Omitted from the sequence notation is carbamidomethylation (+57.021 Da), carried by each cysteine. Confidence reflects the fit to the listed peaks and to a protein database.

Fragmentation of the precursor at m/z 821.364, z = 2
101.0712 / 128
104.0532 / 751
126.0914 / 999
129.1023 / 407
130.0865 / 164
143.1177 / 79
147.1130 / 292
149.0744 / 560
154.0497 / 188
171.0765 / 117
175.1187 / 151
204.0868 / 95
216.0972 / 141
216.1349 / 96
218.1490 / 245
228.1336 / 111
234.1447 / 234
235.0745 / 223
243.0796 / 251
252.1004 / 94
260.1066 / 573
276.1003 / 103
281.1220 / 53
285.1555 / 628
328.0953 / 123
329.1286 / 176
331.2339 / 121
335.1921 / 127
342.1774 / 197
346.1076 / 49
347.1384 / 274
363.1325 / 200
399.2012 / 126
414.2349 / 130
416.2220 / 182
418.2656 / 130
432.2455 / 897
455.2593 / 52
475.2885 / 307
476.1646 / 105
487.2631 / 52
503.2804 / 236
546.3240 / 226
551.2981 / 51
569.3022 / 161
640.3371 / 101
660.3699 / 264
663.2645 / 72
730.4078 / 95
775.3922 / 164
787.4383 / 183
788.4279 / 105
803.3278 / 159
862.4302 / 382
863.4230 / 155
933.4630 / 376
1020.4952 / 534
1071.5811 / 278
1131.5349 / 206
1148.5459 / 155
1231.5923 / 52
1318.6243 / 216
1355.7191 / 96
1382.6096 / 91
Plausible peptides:
1. MQSM(ox)QSASDNAGSLAK (high)
Modified residues: oxidation on M4
Share of listed intensity explained: 51%
Backbone bonds with an ion: 14 of 15
Source protein: ATP synthase gamma chain, chloroplastic (ATPC, Q41075)
Observed mass: 1640.713 Da
Order not fixed by the main ion series: M1-Q2
Marked peaks:
101.0712  imm Q
104.0532  imm M
129.1023  y1-H2O
130.0865  y1-NH3
147.1130  y1
216.0972  internal-QS
218.1490  y2
235.0745  internal-SM(ox)
243.0796  b2-NH3
260.1066  b2
276.1003  internal-M(ox)Q
329.1286  b3-H2O
331.2339  y3
347.1384  b3
363.1325  internal-QSM(ox)
418.2656  y4
475.2885  y5
476.1646  b4-H2O
546.3240  y6
660.3699  y7
775.3922  y8
862.4302  y9
933.4630  y10
1020.4952  y11
1131.5349  y12-NH3
1148.5459  y12
1231.5923  y13-CH4SO
1318.6243  y14-CH4SO
1382.6096  y14

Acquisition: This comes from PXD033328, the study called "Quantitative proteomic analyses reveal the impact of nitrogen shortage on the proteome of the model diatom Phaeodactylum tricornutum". Source species: Phaeodactylum tricornutum. Recorded for this sample: strain: Pt1 CCMP2561; material: cells; time: 7 days. Cleaved with trypsin. These are HCD spectra acquired on Q Exactive HF.